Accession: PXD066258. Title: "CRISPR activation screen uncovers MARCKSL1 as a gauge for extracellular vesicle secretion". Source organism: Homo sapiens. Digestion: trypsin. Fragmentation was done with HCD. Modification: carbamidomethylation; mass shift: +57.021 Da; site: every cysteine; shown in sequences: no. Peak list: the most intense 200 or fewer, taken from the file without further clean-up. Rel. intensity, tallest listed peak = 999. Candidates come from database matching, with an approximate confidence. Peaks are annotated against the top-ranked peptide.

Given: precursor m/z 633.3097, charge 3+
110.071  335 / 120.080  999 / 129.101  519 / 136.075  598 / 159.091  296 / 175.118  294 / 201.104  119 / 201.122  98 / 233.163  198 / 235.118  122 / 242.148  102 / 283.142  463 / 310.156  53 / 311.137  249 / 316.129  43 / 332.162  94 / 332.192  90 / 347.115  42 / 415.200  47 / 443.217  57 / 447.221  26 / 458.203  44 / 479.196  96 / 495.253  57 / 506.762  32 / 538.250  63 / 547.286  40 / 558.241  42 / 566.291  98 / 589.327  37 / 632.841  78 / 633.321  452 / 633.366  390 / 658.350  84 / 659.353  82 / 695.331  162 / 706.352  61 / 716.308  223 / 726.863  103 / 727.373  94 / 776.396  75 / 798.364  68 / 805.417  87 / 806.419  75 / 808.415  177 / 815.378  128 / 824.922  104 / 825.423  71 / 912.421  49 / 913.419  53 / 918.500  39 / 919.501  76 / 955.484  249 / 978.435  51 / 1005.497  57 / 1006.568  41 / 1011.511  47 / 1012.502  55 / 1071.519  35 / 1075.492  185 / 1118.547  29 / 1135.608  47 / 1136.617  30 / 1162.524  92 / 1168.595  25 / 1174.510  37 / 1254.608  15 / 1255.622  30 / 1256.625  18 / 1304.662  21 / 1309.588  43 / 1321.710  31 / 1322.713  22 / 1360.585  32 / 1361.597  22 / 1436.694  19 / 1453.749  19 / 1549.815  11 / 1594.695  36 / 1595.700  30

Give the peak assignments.
175.118 is y1 +R; 443.217 is y3 +MH; 558.241 is y4 +D; 716.308 is y6 +SA; 815.378 is y7 +V; 978.435 is y8 +Y; 1075.492 is y9 +P; 538.250 is y9^2; 1162.524 is y10 +S; 1309.588 is y11 +F; 589.327 is b5; 805.417 is b7-18; 242.148 is int. IQ; 283.142 is int. YF-28; 311.137 is int. YF; 447.221 is int. SPYV; 110.071 is Imm-H; 120.080 is Imm-F; 136.075 is Imm-Y; 806.419 is b7-18 isotope

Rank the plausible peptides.
ALIQYFSPYVSADMHR (99%)